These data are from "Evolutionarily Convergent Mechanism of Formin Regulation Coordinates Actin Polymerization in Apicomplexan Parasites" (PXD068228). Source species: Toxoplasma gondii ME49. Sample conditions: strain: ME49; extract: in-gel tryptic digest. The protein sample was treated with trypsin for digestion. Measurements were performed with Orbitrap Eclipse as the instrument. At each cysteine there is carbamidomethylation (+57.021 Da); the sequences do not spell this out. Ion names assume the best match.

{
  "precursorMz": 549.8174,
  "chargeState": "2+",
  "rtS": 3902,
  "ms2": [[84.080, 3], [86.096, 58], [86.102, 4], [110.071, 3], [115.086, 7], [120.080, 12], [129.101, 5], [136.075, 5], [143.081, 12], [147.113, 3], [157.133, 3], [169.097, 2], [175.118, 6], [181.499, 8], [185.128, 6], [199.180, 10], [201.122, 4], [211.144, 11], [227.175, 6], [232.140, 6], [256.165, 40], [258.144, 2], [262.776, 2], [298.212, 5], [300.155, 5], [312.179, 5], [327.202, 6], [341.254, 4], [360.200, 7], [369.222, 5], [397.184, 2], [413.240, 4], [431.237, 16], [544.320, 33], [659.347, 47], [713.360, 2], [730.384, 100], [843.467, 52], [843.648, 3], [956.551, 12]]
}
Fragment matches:
  175.118 y(1)
  232.140 y(2)
  360.200 y(3)
  431.237 y(4)
  544.320 y(5)
  659.347 y(6)
  730.384 y(7)
  843.467 y(8)
  956.551 y(9)
  143.081 b(2)
  256.165 b(3)
  713.360 y(7)-NH3
  115.086 a(2)
  157.133 AL-CO internal
  185.128 AL internal
  199.180 LL-CO internal
  227.175 LL internal
  298.212 ALL internal
  300.155 LAD internal
  413.240 LLAD internal
  86.096 imm. L/I
Call: AALLADLAQGR
Assignment confidence: confident
Elemental formula: C47H83N15O15
Calculated mass: 1097.6193 Da
Precursor error: +0.9 ppm
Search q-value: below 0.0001
Order taken from the database: none